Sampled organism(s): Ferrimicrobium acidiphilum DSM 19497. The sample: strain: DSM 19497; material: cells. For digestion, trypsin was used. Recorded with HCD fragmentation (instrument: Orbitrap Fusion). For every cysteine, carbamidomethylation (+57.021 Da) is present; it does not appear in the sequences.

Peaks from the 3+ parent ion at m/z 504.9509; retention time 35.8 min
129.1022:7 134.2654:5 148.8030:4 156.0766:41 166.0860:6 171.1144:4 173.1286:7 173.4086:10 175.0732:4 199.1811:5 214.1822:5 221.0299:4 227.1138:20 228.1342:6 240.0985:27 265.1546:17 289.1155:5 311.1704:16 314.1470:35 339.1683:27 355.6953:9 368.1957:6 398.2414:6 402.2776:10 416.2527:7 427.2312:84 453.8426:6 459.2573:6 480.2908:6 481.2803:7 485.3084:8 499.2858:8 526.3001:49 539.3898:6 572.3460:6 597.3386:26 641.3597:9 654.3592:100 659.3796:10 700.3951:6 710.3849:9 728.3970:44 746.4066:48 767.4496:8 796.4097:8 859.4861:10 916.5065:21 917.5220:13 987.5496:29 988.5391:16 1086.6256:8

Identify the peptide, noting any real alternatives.
SKGVLSSSLGAVLSAH (prob. 0.99)

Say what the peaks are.
156.08 y1+; 227.11 y2+; 314.15 y3+; 427.23 y4+; 526.30 y5+; 597.34 y6+; 654.36 y7+; 767.45 y8+; 485.31 b5+; 572.35 b6+; 659.38 b7+; 746.41 b8+; 859.49 b9+; 916.51 b10+; 987.55 b11+; 1086.63 b12+; 641.36 b7-H2O+; 728.40 b8-H2O+; 171.11 int(LG); 175.07 int(SS); 228.13 int(GAV)